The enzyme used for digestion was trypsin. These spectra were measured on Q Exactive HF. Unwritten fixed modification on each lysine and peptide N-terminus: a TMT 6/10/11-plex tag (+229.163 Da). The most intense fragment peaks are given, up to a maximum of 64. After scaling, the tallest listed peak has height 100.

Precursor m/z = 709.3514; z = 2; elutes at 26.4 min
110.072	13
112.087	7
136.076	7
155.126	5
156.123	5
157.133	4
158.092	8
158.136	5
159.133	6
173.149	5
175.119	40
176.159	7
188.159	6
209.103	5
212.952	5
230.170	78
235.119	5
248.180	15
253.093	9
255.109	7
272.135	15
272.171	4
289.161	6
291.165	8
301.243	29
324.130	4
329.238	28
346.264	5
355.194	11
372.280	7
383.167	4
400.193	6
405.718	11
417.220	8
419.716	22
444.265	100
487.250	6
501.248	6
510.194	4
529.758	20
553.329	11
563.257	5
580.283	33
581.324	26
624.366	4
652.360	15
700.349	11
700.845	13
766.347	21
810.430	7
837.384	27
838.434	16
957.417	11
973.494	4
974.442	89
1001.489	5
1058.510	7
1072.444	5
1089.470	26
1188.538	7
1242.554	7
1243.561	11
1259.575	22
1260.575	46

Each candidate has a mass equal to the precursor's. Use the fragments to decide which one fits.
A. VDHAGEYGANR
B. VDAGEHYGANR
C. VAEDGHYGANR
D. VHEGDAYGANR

The answer is VDHAGEYGANR, option A. Compare the matched b and y ions: 18 for A, 14 for B, 12 for C and 14 for D.

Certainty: confident
Peak labels: 110.07: H immonium, 112.09: R-17 immonium, 136.08: Y immonium, 158.09: y1-17, 175.12: y1, 209.10: int(HA), 230.17: whole tag, 253.09: int(DH), 272.14: y2-17, 289.16: y2, 301.24: a1, 324.13: int(DHA), 329.24: b1, 355.19: b5^2, 400.19: y4-17, 417.22: y4, 419.72: b6^2, 444.27: b2, 501.25: b7^2, 529.76: b8^2, 553.33: a3, 563.26: y5-17, 580.28: y5, 581.32: b3, 624.37: a4, 652.36: b4, 700.35: precursor-18^2, 700.85: precursor-17^2, 766.35: y7, 837.38: y8, 957.42: y9-17, 973.49: a7, 974.44: y9, 1001.49: b7, 1058.51: b8, 1072.44: y10-17, 1089.47: y10